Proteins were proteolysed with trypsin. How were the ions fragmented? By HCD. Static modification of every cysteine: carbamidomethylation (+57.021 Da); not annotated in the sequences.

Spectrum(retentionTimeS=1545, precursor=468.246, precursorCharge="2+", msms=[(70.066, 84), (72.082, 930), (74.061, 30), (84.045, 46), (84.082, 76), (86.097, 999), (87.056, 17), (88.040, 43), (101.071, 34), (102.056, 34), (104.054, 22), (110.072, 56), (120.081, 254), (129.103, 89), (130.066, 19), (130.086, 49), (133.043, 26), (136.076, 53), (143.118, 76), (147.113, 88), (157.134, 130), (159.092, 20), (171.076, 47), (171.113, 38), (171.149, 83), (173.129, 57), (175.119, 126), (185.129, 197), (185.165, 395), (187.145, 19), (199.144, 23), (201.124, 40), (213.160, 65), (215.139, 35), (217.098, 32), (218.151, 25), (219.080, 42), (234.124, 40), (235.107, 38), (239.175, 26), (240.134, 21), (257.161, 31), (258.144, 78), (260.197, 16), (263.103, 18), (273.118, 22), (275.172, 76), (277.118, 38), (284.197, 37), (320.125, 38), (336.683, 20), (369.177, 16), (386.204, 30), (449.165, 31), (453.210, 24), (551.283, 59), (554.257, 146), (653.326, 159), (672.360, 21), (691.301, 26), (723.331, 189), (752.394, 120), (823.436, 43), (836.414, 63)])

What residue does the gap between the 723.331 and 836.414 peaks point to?
A difference of 113.083 is observed; it matches leucine or isoleucine (L/I), residue mass 113.084.

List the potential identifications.
VLGDFEQK (firm, 99%)

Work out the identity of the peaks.
86.097 [imm L/I], 72.082 [imm V], 185.165 [a2], 120.081 [imm F], 723.331 [y6], 129.103 [y1-H2O], 147.113 [y1], 258.144 [y2-NH3], 143.118 [int LG-CO], 275.172 [y2], 84.082 [imm K-NH3], 213.160 [b2], 836.414 [y7], 551.283 [y4], 130.086 [y1-NH3], 84.045 [imm E-H2O], 88.040 [imm D], 320.125 [int GDF], 235.107 [int DF-CO], 277.118 [int FE], 171.113 [int LG], 101.071 [imm Q], 102.056 [imm E], 257.161 [y2-H2O], 449.165 [int GDFE], 386.204 [y3-H2O], 263.103 [int DF]
Likely co-fragmented peptide: LAVVTYDR [z=2] - 175.119 [y1], 185.129 [b2], 284.197 [b3], 453.210 [y3], 554.257 [y4], 653.326 [y5], 752.394 [y6], 823.436 [y7]